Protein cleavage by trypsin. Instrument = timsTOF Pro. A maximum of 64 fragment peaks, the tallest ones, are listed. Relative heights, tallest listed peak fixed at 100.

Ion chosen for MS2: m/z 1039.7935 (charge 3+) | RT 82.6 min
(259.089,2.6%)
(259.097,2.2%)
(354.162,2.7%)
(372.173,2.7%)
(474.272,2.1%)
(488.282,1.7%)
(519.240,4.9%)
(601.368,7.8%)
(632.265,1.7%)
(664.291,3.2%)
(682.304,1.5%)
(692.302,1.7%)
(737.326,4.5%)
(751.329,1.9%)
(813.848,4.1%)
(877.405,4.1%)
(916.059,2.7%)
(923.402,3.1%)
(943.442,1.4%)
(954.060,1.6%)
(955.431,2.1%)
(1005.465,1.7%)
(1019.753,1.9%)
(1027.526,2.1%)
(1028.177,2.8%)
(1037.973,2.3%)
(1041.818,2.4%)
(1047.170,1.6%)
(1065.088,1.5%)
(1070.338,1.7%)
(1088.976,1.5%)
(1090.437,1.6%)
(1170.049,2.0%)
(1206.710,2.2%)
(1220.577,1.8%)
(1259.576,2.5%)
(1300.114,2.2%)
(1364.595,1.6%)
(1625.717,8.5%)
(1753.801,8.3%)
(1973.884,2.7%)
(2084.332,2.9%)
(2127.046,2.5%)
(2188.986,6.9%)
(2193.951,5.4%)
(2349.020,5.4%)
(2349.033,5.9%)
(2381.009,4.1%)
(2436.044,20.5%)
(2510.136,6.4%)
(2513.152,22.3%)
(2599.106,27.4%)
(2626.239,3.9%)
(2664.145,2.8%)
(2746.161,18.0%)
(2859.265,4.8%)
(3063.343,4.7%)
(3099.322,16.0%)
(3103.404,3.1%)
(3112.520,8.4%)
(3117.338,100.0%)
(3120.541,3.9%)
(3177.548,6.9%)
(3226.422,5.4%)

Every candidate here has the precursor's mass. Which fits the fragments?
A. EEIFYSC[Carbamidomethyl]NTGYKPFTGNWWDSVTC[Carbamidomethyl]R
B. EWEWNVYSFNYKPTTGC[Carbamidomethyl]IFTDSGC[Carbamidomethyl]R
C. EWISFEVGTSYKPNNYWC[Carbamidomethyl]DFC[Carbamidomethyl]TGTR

A, i.e. EEIFYSC[Carbamidomethyl]NTGYKPFTGNWWDSVTC[Carbamidomethyl]R. The b and y ion matches total 18 for A, 1 for B and 0 for C.

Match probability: 0.99
Labelled peaks:
737.326,y6
923.402,y7 +W
1625.717,y13
1753.801,y14 +K
877.405,y14^2
1973.884,y16 +GY
1037.973,y17^2 +T
2188.986,y18 +N
2349.020,y19 +C[Carbamidomethyl]
2436.044,y20 +S
2599.106,y21 +Y
2746.161,y22 +F
916.059,y22^3
2859.265,y23 +I
259.089,b2 +EE
372.173,b3 +I
519.240,b4 +F
682.304,b5 +Y
2381.009,b19
632.265,y10-NH3^2
354.162,b3-H2O
664.291,b5-H2O
751.329,b6-H2O
1088.976,b18-H2O^2
2664.145,b22-H2O
3117.338,prec
474.272,internal-KPFT
Another precursor seems to contribute: IFNLLPVQSVSGYPQGVEDEQEC[Carbamidomethyl]LHVR, charge 3, m/z 1038.52; its peaks: b4 488.282, b5 601.368, y22 2513.152, y23 2626.239